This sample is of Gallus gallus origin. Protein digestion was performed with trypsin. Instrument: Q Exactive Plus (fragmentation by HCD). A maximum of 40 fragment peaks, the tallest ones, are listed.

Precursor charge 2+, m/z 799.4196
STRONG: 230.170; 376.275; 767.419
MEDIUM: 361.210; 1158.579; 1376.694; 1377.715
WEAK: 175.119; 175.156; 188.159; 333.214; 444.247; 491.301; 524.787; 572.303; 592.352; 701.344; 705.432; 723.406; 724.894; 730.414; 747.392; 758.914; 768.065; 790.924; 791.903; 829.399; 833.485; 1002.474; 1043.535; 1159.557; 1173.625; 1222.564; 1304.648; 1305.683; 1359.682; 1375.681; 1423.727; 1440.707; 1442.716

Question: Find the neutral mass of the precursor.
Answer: Evaluating 2 × (m/z − 1.00728) gives 1596.825 Da.

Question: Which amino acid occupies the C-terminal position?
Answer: The residue is lysine (K).

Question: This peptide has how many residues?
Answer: Residue count: 9.

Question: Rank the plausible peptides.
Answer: [TMT6plex]-MM[Oxidation]QEQITDK[TMT6plex] [0.95]

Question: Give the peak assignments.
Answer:
* 230.170 = tag ion
* 333.214 = a(1)
* 361.210 = b(1)
* 376.275 = y(1)
* 444.247 = b(2)-CH4SO
* 491.301 = y(2)
* 572.303 = b(3)-CH4SO
* 592.352 = y(3)
* 701.344 = b(4)-CH4SO
* 705.432 = y(4)
* 767.419 = p-CH4SO 2+
* 833.485 = y(5)
* 1043.535 = b(7)-CH4SO
* 1173.625 = y(8)-CH4SO
* 1222.564 = b(8)

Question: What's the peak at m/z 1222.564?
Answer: The peak at m/z 1222.564 is the ion b(8), which here means the first 8 residues (MMQEQITD), charge 1+.

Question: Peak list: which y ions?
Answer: y1, y2, y3, y4 and y5.

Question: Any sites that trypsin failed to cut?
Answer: None were missed.

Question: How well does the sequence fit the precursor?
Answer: Against the calculated m/z of 799.4201, the error is -0.7 ppm.